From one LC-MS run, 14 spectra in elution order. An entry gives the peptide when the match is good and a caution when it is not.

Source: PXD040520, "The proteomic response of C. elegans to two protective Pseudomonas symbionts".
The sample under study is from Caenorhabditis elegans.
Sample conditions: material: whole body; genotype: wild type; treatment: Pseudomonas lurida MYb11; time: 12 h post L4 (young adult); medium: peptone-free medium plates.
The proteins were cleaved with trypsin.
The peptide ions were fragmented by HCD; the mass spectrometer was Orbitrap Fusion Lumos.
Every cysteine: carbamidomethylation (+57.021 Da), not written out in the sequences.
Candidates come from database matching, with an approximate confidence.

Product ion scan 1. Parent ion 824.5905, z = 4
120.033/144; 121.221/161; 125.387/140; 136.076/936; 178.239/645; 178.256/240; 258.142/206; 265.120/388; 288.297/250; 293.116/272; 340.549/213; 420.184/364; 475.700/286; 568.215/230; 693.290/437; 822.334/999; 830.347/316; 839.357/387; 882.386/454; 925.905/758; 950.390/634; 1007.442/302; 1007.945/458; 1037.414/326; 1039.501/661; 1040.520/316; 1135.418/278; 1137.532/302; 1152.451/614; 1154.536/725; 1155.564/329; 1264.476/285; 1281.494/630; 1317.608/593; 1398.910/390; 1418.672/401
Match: YERDEEQSDEYSSEETYDYEQENTKK via the M+1 peak (highly likely)
Protein match: Vitellogenin-2 (vit-2, P05690); Precursor neutral mass: 3294.333 Da (M+1 peak)
Matched peaks:
| m/z | ion |
|---|---|
| 822.334 | b6+ |
| 136.076 | imm Y |
| 925.905 | y15++ |
| 1154.536 | y9+ |
| 1039.501 | y8+ |
| 950.390 | b7+ |
| 1281.494 | b10+ |
| 1152.451 | b9+ |
| 1317.608 | y10+ |
| 1007.945 | y16++ isotope |
| 882.386 | y14++ |
| 693.290 | b5+ |
| 1418.672 | y11+ |
| 265.120 | a2+ |
| 1037.414 | b8+ |
| 830.347 | y13-NH3++ |
| 1137.532 | y9-NH3+ |
| 1007.442 | y16++ |
| 475.700 | b7++ |
| 1264.476 | b10-NH3+ |
| 1135.418 | b9-NH3+ |
| 293.116 | b2+ |
| 568.215 | b9-NH3++ |

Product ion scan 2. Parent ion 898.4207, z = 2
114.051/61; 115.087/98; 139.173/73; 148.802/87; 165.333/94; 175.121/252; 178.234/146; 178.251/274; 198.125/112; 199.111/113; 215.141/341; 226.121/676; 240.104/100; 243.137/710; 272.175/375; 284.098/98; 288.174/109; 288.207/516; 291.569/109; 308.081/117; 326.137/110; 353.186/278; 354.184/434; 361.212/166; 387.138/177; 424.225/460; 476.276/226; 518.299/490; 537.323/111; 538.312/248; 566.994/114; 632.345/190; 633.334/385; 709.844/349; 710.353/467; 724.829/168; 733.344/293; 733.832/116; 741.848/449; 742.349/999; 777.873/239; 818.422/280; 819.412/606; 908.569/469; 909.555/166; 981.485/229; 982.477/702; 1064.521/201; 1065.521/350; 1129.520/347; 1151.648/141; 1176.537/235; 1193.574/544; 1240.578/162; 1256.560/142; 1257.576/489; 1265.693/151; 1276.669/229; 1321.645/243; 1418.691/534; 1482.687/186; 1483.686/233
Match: LEAPQQM[+15.9949]YWN[+0.9840]TELR (almost certain)
Precursor neutral mass: 1794.827 Da
Matched peaks:
| m/z | ion |
|---|---|
| 243.137 | b2+ |
| 982.477 | y7+ |
| 819.412 | y6+ |
| 1193.574 | y9-CH4SO+ |
| 1418.691 | y11-CH4SO+ |
| 288.207 | y2+ |
| 518.299 | y4+ |
| 1257.576 | y9+ |
| 741.848 | y11++ |
| 354.184 | internal-PQQ |
| 633.334 | y5+ |
| 1065.521 | y8-CH4SO+ |
| 709.844 | y11-CH4SO++ |
| 1129.520 | y8+ |
| 215.141 | a2+ |
| 175.121 | y1+ |
| 1483.686 | y11+ isotope |
| 1482.687 | y11+ |

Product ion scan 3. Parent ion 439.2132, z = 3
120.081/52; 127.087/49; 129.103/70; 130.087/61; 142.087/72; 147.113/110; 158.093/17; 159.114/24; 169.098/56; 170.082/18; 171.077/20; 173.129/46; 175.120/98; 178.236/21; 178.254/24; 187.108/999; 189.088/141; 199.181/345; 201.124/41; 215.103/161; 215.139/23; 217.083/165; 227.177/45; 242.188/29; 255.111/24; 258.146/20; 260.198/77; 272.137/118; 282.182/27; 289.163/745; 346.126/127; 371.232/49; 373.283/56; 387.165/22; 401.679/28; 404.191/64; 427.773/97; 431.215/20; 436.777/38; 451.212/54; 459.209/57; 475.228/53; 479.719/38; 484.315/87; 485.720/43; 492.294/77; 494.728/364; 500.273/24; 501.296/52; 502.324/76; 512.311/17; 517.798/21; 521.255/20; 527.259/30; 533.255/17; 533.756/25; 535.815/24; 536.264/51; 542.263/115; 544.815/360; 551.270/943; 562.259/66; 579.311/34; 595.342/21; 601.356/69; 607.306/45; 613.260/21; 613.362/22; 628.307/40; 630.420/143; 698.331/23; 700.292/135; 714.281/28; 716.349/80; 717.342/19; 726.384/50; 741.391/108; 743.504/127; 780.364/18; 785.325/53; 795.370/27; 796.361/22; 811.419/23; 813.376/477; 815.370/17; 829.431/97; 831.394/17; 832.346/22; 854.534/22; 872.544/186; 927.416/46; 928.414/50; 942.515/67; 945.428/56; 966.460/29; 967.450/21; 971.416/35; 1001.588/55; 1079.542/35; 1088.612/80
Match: unidentified
Precursor neutral mass: 1314.618 Da

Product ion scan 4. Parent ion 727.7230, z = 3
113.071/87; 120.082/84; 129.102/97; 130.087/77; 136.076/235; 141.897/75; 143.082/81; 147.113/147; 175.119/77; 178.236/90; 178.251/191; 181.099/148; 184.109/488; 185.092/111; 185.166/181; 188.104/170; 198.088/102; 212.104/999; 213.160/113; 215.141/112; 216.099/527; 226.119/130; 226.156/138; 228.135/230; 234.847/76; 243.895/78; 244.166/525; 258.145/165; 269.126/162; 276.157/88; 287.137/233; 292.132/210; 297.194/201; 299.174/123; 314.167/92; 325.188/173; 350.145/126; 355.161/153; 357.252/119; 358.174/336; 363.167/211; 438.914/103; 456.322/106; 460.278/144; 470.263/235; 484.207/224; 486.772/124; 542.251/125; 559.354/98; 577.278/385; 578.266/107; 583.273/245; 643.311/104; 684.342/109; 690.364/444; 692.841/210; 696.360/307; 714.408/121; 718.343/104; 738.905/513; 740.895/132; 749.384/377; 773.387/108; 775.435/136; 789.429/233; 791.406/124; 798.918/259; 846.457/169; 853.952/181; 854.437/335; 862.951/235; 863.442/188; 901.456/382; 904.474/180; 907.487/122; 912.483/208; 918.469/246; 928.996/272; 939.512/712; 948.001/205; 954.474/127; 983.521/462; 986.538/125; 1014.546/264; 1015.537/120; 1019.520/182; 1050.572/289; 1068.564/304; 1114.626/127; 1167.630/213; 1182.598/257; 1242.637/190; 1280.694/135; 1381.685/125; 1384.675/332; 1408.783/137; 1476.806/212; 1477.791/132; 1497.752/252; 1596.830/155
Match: [+26.0157]-NALPDHVQIVEPQEEVLPK (highly likely)
Protein match: Small ribosomal subunit protein uS3 (rps-3, P48152); Precursor neutral mass: 2180.147 Da
Matched peaks:
| m/z | ion |
|---|---|
| 212.104 | b2+ |
| 939.512 | y8+ |
| 244.166 | y2+ |
| 184.109 | a2+ |
| 690.364 | internal-PDHVQI |
| 577.278 | internal-PDHVQ |
| 901.456 | b8+ |
| 854.437 | b15-H2O++ |
| 696.360 | internal-PQEEVL |
| 1068.564 | y9+ |
| 928.996 | y16++ |
| 1014.546 | b9+ |
| 798.918 | b14++ |
| 583.273 | internal-PQEEV |
| 470.263 | y8++ |
| 484.207 | internal-EPQE |
| 1167.630 | y10+ |
| 297.194 | a3+ |
| 1242.637 | b11+ |
| 863.442 | b15++ |
| 325.188 | b3+ |
| 1596.830 | b14+ |
| 355.161 | internal-EPQ |
| 147.113 | y1+ |
| 226.156 | y2-H2O+ |
| 1408.783 | y12+ |
| 350.145 | internal-PDH |
| 714.408 | y6+ |
| 357.252 | y3+ |
| 773.387 | b7+ |
| 456.322 | y4+ |
| 129.102 | y1-H2O+ |
| 113.071 | a1+ |
| 130.087 | y1-NH3+ |

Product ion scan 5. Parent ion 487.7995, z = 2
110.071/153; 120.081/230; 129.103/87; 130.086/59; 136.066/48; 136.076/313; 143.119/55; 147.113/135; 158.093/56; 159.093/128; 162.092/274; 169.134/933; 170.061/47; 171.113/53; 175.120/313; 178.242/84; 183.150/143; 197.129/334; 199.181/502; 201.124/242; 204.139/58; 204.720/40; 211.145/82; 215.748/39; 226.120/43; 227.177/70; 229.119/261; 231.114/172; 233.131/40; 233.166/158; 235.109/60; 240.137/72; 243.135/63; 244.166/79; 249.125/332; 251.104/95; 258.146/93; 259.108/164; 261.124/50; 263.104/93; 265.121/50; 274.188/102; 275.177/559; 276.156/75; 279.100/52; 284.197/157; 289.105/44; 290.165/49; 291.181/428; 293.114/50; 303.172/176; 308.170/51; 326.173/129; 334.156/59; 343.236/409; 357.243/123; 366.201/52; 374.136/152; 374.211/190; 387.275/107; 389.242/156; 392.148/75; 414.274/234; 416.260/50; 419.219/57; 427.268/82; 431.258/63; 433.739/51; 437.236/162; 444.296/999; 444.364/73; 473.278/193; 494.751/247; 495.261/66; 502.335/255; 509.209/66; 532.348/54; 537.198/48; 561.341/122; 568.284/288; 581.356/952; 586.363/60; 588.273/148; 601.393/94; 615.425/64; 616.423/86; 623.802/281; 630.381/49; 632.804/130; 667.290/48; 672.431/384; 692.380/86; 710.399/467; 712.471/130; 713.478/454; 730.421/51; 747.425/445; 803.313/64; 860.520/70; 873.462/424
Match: [+26.0157]-IYAVIIEK (less likely)
Precursor neutral mass: 973.584 Da
Matched peaks:
| m/z | ion |
|---|---|
| 275.177 | a2+ |
| 672.431 | y6+ |
| 136.076 | imm Y |
| 473.278 | b4+ |
| 374.211 | b3+ |
| 303.172 | b2+ |
| 389.242 | y3+ |
| 147.113 | y1+ |
| 601.393 | y5+ |
| 258.146 | y2-H2O+ |
| 129.103 | y1-H2O+ |
| 276.156 | y2+ |
| 586.363 | b5+ |
| 130.086 | y1-NH3+ |

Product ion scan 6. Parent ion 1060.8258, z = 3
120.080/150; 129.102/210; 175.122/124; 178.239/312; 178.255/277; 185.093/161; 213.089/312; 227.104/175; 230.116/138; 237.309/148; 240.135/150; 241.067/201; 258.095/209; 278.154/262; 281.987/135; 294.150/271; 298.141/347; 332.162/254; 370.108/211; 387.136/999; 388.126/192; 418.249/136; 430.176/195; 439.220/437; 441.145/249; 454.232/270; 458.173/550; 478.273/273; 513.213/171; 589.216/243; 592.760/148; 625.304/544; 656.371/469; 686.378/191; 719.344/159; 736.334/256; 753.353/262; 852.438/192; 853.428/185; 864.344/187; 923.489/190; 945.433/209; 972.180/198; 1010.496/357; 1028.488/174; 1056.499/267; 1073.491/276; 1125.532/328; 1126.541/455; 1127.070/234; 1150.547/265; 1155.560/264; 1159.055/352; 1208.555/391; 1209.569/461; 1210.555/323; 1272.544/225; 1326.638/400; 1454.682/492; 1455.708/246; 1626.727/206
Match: VGLNFLDHCVGNQPDLQM[+15.9949]DSAVQWYEK via the M+1 peak (highly likely)
Protein match: 4-hydroxyphenylpyruvate dioxygenase (hpd-1, Q22633); Precursor neutral mass: 3179.456 Da (M+1 peak)
Matched peaks:
| m/z | ion |
|---|---|
| 625.304 | y4+ |
| 1454.682 | b13+ |
| 1126.541 | y9+ isotope |
| 439.220 | y3+ |
| 1326.638 | b12+ |
| 1208.555 | y10-CH4SO+ |
| 1010.496 | y8+ |
| 1125.532 | y9+ |
| 454.232 | internal-QPDL |
| 1056.499 | b9+ |
| 1155.560 | b10+ |
| 753.353 | y5+ |
| 736.334 | y5-NH3+ |
| 1272.544 | y10+ |
| 129.102 | a2+ |
| 945.433 | b17-H2O++ |
| 852.438 | y6+ |
| 719.344 | b13-NH3++ |
| 120.080 | imm F |

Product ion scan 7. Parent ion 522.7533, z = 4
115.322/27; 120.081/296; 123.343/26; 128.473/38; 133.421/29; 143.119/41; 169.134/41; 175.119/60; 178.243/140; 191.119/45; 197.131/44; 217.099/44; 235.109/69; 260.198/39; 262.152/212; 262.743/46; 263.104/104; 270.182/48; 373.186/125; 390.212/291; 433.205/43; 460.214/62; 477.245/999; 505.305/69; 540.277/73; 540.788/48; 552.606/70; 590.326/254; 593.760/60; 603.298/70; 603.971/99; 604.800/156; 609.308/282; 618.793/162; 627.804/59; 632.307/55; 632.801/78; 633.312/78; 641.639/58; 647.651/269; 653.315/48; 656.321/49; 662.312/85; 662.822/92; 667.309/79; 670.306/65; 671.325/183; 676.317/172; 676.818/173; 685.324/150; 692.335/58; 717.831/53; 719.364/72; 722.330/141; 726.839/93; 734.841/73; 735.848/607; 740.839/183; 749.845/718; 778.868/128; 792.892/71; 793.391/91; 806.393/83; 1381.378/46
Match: unknown
Precursor neutral mass: 2086.984 Da

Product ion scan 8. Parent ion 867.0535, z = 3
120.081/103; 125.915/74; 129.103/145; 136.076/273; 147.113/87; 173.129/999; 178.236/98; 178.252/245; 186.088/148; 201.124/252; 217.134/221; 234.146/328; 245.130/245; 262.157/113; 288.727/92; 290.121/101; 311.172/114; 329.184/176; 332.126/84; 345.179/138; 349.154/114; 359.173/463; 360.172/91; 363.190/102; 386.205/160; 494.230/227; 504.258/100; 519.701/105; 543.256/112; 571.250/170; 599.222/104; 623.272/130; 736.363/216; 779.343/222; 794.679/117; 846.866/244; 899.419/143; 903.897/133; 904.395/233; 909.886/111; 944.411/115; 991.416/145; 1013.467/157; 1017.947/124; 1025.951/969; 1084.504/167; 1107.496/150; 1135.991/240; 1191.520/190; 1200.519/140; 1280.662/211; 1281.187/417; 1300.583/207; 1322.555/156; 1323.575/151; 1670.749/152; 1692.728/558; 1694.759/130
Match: SLQGYPFNPCLSEANYLEMESK and a sodium ion in place of a proton (+21.982 Da), position not fixed by the fragments (highly likely)
Protein match: Probable arginine kinase F46H5.3 (F46H5.3, Q10454); Precursor neutral mass: 2598.139 Da
Matched peaks:
| m/z | ion |
|---|---|
| 173.129 | a2+ |
| 1025.951 | y17++ |
| 1692.728 | y14+ |
| 359.173 | internal-PFN |
| 234.146 | y2+ |
| 136.076 | imm Y |
| 201.124 | b2+ |
| 245.130 | internal-PF |
| 846.866 | y14++ |
| 1135.991 | y19++ |
| 904.395 | y15++ isotope |
| 494.230 | y4+ |
| 217.134 | internal-PF-CO |
| 736.363 | y6+ |
| 1191.520 | y20-NH3++ |
| 329.184 | b3+ |
| 1084.504 | y9+ |
| 386.205 | b4+ |
| 1013.467 | y8+ |
| 1322.555 | y11+ |
| 186.088 | internal-QG |
| 129.103 | y1-H2O+ |
| 899.419 | y7+ |
| 345.179 | y3-H2O+ |
| 903.897 | y15++ |
| 623.272 | y5+ |
| 311.172 | b3-H2O+ |
| 349.154 | internal-QGY |
| 120.081 | imm F |
| 363.190 | y3+ |
| 360.172 | y6-NH3++ |
| 147.113 | y1+ |

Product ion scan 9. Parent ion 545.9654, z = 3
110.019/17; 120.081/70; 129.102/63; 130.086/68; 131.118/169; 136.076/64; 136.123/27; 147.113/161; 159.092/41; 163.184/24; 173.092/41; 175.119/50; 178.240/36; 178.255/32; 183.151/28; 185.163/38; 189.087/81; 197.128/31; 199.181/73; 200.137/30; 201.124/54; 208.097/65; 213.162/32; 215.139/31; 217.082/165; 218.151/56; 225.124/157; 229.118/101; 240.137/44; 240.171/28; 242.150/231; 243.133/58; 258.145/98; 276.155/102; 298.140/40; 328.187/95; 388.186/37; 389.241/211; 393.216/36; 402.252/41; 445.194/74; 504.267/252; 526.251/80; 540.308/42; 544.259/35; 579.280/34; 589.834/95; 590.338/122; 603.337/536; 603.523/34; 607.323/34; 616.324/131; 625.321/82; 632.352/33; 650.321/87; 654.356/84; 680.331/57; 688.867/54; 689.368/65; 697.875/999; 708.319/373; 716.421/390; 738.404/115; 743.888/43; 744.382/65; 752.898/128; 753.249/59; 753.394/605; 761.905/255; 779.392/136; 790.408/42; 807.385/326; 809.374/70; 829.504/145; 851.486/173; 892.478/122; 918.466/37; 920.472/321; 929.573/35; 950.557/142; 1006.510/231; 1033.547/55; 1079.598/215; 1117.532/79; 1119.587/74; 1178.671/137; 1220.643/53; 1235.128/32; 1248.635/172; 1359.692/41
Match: LQSEVEVLIVDLEK, carrying a sodium ion in place of a proton (+21.982 Da) at an undetermined site (highly likely)
Protein match: Paramyosin (unc-15, P10567); Precursor neutral mass: 1634.874 Da
Matched peaks:
| m/z | ion |
|---|---|
| 697.875 | y12++ |
| 753.394 | y13-NH3++ |
| 603.337 | y5+ |
| 716.421 | y6+ |
| 708.319 | b6+ |
| 807.385 | b7+ |
| 920.472 | b8+ |
| 761.905 | y13++ |
| 504.267 | y4+ |
| 242.150 | b2+ |
| 1079.598 | y9+ |
| 389.241 | y3+ |
| 217.082 | internal-SE |
| 147.113 | y1+ |
| 225.124 | b2-NH3+ |
| 829.504 | y7+ |
| 1178.671 | y10+ |
| 779.392 | a7+ |
| 752.898 | y13-H2O++ |
| 590.338 | y10++ isotope |
| 892.478 | a8+ |
| 276.155 | y2+ |
| 229.118 | internal-EV |
| 258.145 | y2-H2O+ |
| 328.187 | internal-IVD |
| 589.834 | y10++ |
| 654.356 | y11++ |
| 189.087 | internal-SE-CO |
| 130.086 | y1-NH3+ |
| 689.368 | y12-NH3++ |
| 129.102 | y1-H2O+ |
| 243.133 | internal-LE |
| 1033.547 | b9+ |
| 201.124 | internal-EV-CO |
| 688.867 | y12-H2O++ |
| 540.308 | y9++ |
| 185.163 | internal-VL-CO |
| 213.162 | internal-VL |
| 215.139 | internal-LE-CO |

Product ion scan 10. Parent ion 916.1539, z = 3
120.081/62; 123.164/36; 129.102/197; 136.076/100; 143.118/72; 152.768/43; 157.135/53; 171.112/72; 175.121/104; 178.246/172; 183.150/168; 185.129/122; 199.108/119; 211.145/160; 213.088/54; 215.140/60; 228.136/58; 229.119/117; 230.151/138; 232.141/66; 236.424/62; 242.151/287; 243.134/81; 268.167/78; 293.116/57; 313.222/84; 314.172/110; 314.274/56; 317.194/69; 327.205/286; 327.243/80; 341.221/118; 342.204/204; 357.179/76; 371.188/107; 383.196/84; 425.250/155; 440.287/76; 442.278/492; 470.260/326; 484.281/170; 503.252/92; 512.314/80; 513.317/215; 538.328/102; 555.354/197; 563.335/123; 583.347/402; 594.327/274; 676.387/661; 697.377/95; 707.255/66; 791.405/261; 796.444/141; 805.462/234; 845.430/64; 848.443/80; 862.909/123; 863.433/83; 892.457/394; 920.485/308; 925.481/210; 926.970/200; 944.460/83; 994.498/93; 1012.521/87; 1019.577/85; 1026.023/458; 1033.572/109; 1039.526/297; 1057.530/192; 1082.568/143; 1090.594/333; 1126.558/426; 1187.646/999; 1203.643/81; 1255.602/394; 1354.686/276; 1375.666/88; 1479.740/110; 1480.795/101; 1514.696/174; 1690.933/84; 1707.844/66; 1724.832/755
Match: AGIVELIPTKPLCVESFTDYAPLGR (almost certain)
Protein match: Elongation factor 1-alpha (eef-1A.1, P53013); Precursor neutral mass: 2745.440 Da
Matched peaks:
| m/z | ion |
|---|---|
| 1724.832 | y15+ |
| 676.387 | y6+ |
| 442.278 | y4+ |
| 1026.023 | y18++ |
| 1126.558 | y10+ |
| 583.347 | b6+ |
| 1255.602 | y11+ |
| 892.457 | y8+ |
| 470.260 | b5+ |
| 1039.526 | y9+ |
| 242.151 | b3+ |
| 327.205 | internal-PTK |
| 1354.686 | y12+ |
| 791.405 | y7+ |
| 513.317 | y5+ |
| 342.204 | internal-IVE |
| 926.970 | y16++ |
| 555.354 | a6+ |
| 1514.696 | y13+ |
| 183.150 | internal-IP-CO |
| 211.145 | internal-IP |
| 425.250 | y4-NH3+ |
| 1082.568 | y19++ |
| 230.151 | internal-TK |
| 862.909 | y15++ |
| 199.108 | internal-PT |
| 341.221 | b4+ |
| 229.119 | internal-VE |
| 175.121 | y1+ |
| 136.076 | imm Y |
| 697.377 | internal-PTKPLC |
| 1690.933 | b16-NH3+ |
| 243.134 | internal-EL |
| 1203.643 | y21++ |
| 268.167 | internal-PLG |
| 440.287 | internal-IPTK |
| 232.141 | y2+ |
| 120.081 | imm F |
| 215.140 | internal-EL-CO |

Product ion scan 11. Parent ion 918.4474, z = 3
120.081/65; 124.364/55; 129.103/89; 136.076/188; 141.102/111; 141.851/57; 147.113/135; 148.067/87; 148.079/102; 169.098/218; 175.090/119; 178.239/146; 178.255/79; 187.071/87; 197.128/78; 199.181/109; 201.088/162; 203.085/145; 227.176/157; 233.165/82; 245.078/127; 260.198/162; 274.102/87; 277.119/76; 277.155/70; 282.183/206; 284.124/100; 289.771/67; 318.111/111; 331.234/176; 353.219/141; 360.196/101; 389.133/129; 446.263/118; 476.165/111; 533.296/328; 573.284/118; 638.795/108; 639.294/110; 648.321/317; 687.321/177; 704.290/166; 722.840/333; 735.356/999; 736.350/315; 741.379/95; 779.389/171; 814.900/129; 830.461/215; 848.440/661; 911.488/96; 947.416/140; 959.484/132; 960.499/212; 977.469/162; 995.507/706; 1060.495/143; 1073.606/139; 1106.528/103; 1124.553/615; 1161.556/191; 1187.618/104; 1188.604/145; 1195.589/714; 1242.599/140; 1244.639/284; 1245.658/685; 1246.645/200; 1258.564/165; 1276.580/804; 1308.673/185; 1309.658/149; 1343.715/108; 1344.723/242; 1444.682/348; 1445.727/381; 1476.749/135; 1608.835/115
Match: MADESGIKDLTDPALAEFLSDSDALK via the M+1 peak (almost certain)
Protein match: Kynureninase (kynu-1, Q18026); Precursor neutral mass: 2752.320 Da (M+1 peak)
Matched peaks:
| m/z | ion |
|---|---|
| 735.356 | y7+ |
| 1276.580 | b12+ |
| 1195.589 | y11+ |
| 995.507 | y9+ |
| 848.440 | y8+ |
| 1124.553 | y10+ |
| 1444.682 | b14+ |
| 722.840 | b14++ |
| 533.296 | y5+ |
| 648.321 | y6+ |
| 169.098 | internal-PA |
| 282.183 | internal-PAL |
| 1161.556 | b11+ |
| 1308.673 | y12+ |
| 687.321 | b13++ |
| 331.234 | y3+ |
| 779.389 | b15++ |
| 704.290 | b7+ |
| 1258.564 | b12-H2O+ |
| 201.088 | internal-AE |
| 260.198 | y2+ |
| 203.085 | b2+ |
| 1060.495 | b10+ |
| 353.219 | internal-PALA |
| 947.416 | b9+ |
| 1476.749 | y14+ |
| 147.113 | y1+ |
| 814.900 | b16++ |
| 389.133 | internal-DESG |
| 245.078 | internal-DE |
| 175.090 | a2+ |
| 446.263 | y4+ |
| 318.111 | b3+ |
| 141.102 | internal-PA-CO |
| 639.294 | b12++ isotope |
| 638.795 | b12++ |
| 1106.528 | y10-H2O+ |
| 284.124 | internal-DPA |
| 129.103 | y1-H2O+ |
| 274.102 | internal-ESG |
| 187.071 | internal-AD |
| 277.119 | internal-EF |
| 120.081 | imm F |

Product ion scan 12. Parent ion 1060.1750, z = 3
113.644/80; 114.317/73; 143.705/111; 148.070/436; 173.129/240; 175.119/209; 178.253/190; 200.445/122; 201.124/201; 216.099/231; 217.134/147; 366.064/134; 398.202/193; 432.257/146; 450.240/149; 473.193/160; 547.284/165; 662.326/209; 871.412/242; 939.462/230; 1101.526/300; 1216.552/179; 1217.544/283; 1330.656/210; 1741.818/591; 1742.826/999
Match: SINTFGSSWQNTIPESVIDYYLDDEKR via the M+1 peak (highly likely)
Protein match: V-type proton ATPase 116 kDa subunit a 1 (unc-32, P30628); Precursor neutral mass: 3177.503 Da (M+1 peak)
Matched peaks:
| m/z | ion |
|---|---|
| 1742.826 | y14+ isotope |
| 1741.818 | y14+ |
| 1101.526 | y8+ |
| 871.412 | y14++ |
| 173.129 | a2+ |
| 175.119 | y1+ |
| 201.124 | b2+ |
| 398.202 | b4-H2O+ |
| 1216.552 | y9+ |
| 547.284 | y4+ |
| 432.257 | y3+ |

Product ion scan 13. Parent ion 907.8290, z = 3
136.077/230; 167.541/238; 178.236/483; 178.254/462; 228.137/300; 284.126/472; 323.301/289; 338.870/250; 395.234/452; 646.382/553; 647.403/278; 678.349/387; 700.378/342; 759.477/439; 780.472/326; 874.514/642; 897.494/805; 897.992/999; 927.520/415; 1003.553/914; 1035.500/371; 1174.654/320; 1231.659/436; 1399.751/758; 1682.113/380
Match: TTAALVQLEPPLSPADIEDIGTVLTR via the M+1 peak (highly likely)
Protein match: Maestro heat-like repeat-containing protein family member 1 homolog (hpo-27, K8ERU3); Precursor neutral mass: 2720.465 Da (M+1 peak)
Matched peaks:
| m/z | ion |
|---|---|
| 897.992 | y17++ isotope |
| 1003.553 | y9+ |
| 897.494 | y17++ |
| 1399.751 | y13+ |
| 874.514 | y8+ |
| 284.126 | internal-PAD |
| 395.234 | internal-PPLS |
| 759.477 | y7+ |
| 1231.659 | y11+ |
| 927.520 | b9+ |
| 700.378 | y13++ |
| 780.472 | b8-H2O+ |
| 228.137 | internal-VQ |

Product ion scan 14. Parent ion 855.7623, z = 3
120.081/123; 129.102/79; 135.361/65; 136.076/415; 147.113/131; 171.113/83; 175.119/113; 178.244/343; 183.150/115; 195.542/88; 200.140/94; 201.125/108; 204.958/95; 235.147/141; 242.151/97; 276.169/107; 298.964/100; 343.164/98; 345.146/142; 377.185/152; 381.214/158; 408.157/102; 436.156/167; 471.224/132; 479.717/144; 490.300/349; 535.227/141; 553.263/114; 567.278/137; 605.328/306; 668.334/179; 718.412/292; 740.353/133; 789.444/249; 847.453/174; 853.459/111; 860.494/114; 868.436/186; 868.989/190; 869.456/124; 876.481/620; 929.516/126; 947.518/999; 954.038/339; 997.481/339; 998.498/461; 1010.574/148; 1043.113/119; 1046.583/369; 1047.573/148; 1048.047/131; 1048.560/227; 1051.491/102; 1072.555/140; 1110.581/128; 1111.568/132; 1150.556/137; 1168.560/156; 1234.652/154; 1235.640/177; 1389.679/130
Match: unassigned
Precursor neutral mass: 2564.265 Da